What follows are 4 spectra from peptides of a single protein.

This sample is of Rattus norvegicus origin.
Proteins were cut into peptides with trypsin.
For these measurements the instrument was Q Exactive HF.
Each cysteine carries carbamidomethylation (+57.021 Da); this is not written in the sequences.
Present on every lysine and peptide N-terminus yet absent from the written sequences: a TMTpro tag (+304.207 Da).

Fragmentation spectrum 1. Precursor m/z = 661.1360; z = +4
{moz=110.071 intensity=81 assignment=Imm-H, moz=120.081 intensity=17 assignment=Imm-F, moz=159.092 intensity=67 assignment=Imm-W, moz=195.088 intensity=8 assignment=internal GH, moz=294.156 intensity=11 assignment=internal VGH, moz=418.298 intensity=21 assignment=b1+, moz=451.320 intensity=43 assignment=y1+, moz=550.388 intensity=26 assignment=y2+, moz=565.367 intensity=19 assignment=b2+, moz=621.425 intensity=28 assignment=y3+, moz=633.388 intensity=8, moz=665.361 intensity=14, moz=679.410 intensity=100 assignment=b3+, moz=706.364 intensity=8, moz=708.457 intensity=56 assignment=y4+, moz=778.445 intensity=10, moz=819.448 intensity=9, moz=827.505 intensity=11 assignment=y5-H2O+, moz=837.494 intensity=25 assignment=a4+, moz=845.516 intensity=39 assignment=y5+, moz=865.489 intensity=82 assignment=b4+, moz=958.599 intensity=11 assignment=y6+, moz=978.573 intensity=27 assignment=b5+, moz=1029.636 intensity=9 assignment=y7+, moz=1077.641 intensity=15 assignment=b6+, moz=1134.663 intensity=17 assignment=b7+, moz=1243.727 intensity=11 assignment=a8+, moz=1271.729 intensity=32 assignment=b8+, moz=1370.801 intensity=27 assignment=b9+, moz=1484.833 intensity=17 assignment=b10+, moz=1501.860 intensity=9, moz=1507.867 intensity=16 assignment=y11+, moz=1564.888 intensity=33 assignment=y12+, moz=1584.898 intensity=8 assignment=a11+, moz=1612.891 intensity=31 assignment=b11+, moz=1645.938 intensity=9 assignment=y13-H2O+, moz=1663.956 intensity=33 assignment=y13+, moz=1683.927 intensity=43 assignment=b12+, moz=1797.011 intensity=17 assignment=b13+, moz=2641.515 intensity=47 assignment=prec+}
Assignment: LFNWIVGHVNQALHSAVK, very high

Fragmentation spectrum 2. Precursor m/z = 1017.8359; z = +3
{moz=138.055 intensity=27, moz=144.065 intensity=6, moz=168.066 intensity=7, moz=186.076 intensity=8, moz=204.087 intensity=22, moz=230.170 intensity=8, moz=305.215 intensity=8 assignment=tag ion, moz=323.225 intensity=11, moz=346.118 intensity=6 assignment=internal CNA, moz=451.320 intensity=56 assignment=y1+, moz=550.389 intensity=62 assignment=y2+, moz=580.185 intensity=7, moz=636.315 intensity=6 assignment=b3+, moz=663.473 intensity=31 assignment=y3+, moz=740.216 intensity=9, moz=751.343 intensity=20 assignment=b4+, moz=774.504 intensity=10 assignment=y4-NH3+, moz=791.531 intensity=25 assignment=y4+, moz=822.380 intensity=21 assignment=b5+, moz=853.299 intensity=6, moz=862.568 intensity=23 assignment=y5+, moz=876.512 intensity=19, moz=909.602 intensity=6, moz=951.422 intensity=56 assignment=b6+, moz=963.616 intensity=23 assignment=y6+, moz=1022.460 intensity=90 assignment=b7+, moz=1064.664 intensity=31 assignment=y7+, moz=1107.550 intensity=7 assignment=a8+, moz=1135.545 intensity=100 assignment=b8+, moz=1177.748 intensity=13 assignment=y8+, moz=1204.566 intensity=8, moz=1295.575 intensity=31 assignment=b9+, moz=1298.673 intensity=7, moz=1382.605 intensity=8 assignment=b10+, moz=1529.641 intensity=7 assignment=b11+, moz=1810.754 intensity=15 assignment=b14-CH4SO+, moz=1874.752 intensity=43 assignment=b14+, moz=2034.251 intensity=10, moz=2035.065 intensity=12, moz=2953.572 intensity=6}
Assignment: TDDDAEAICSM[Oxidation]CNALTTAQIVK, very high

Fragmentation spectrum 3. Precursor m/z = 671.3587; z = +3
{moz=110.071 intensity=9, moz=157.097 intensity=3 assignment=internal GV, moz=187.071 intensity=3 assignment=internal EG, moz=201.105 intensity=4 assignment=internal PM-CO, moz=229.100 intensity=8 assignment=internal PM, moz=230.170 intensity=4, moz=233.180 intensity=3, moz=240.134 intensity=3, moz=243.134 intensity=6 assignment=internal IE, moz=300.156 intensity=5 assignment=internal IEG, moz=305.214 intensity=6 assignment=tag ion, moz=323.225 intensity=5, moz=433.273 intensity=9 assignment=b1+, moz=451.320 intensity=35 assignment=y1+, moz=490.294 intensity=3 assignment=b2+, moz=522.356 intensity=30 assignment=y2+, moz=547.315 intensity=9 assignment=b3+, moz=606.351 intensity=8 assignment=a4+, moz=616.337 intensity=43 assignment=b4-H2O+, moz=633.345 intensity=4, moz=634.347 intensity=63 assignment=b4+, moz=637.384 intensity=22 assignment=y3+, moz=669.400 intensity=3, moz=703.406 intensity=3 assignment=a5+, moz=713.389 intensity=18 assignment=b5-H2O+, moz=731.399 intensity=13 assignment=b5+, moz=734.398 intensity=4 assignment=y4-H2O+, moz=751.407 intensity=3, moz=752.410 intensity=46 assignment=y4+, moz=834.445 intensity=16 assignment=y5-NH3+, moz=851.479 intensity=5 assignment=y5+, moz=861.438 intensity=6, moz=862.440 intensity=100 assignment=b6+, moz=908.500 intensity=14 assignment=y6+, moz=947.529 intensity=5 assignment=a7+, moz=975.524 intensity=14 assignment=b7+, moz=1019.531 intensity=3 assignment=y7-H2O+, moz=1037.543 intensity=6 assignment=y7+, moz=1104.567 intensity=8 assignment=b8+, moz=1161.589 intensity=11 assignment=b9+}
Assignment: QGGSPMIEGVDDAK, very high

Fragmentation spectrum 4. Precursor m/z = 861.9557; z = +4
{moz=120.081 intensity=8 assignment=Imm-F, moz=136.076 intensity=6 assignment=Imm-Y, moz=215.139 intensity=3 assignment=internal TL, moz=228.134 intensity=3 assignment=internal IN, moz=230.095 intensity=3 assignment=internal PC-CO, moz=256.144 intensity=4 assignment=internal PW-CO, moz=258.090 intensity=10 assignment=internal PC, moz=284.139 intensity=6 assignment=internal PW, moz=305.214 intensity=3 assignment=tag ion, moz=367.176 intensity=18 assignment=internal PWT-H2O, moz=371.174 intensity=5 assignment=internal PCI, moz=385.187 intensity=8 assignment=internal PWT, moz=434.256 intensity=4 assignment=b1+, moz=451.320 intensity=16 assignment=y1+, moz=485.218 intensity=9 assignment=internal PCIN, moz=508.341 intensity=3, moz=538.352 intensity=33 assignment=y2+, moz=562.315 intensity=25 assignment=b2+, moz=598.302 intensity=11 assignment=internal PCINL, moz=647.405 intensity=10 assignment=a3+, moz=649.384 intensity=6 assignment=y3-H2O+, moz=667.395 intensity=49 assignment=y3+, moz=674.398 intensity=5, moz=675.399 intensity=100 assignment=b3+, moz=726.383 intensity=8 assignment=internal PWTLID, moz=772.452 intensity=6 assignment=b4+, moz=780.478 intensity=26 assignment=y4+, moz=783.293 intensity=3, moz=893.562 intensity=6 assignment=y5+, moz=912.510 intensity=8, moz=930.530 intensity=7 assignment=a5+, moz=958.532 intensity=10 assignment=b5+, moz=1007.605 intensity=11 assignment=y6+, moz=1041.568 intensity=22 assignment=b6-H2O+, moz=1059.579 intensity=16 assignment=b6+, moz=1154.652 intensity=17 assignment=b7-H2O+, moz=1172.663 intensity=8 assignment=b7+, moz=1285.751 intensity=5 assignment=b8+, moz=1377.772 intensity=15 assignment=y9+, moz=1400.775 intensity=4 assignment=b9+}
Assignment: EQIPWTLIDFYDNQPCINLIESK, very high

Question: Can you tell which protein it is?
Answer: Unconventional myosin-Va (Myo5a, Q9QYF3).